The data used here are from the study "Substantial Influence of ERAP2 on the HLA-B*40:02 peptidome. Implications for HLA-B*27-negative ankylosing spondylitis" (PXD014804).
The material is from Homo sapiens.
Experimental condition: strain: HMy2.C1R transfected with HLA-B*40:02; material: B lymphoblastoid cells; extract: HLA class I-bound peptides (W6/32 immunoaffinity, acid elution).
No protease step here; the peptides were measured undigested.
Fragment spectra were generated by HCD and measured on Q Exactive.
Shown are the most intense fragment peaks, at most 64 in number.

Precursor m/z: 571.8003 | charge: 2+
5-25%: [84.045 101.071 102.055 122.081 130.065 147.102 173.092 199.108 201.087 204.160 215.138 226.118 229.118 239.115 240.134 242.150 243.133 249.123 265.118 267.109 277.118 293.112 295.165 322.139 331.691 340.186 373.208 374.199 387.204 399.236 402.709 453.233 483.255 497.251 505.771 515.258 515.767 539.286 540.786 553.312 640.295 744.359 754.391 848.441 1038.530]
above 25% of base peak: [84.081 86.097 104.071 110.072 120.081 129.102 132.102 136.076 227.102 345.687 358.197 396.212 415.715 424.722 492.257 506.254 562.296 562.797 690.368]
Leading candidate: RELPGHTGYL 0.99
Mods: none | Chemical formula: C51H79N15O15 | Theoretical neutral mass: 1141.5880 Da | Explained intensity: 48% | Order not shown by the fragments: R1-L3, P4-G5
Fragment annotation:
84.045,E-H2O immonium
86.097,L/I immonium
102.055,E immonium
110.072,H immonium
132.102,y1
136.076,Y immonium
215.138,internal EL-CO
239.115,internal HT
243.133,internal EL
295.165,y2
322.139,internal TGY
340.186,internal ELP
345.687,b6²⁺
387.204,b7-H2O²⁺
396.212,b7²⁺
399.236,b3
415.715,b8-H2O²⁺
424.722,b8²⁺
453.233,y4
497.251,b9-H2O²⁺
506.254,b9²⁺
553.312,b5
562.797,precursor-H2O²⁺
690.368,b6
848.441,b8